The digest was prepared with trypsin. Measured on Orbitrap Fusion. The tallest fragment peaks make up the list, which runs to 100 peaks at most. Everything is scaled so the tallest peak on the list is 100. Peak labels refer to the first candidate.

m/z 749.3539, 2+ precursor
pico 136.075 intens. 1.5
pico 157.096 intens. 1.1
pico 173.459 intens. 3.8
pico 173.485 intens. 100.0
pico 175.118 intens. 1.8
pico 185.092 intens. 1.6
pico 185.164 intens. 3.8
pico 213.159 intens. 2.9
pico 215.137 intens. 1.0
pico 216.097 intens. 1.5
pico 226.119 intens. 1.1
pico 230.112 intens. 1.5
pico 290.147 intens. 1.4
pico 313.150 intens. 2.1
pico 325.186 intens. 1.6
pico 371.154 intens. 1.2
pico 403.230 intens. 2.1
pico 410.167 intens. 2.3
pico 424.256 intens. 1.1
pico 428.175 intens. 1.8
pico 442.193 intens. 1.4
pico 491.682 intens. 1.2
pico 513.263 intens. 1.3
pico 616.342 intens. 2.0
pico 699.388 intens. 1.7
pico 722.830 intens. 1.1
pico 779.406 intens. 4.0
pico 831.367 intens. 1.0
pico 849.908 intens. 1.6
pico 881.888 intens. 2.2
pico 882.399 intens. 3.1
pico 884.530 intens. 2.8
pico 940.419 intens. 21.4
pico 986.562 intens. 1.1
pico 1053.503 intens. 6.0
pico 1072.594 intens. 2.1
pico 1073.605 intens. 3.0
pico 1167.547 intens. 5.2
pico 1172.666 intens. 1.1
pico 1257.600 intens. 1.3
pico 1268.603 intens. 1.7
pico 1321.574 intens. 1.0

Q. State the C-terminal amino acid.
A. That is arginine (R).

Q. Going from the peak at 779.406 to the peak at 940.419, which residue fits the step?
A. Difference 161.013, in line with cysteine (C) with carboxymethylation (residue mass 161.015).

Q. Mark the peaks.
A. y1 at 175.118, y2 at 290.147, y3 at 403.230, y5 at 616.342, y6 at 779.406, y7 at 940.419, y8 at 1053.503, y9 at 1167.547, y10 at 1268.603, b3 at 230.112, b4-18 at 313.150, b5-17 at 428.175, imm. Y at 136.075

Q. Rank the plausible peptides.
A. GATTNIC[Carboxymethyl]YNVLDR (very strong)

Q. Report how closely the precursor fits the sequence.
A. That is an error of +0.2 ppm, since the calculated m/z is 749.3537.

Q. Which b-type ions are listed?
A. b3.

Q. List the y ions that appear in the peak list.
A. y1, y2, y3, y5, y6, y7, y8, y9 and y10.

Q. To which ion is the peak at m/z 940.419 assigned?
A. Identity of m/z 940.419: y7 - the last 7 residues (CYNVLDR), charge 1+.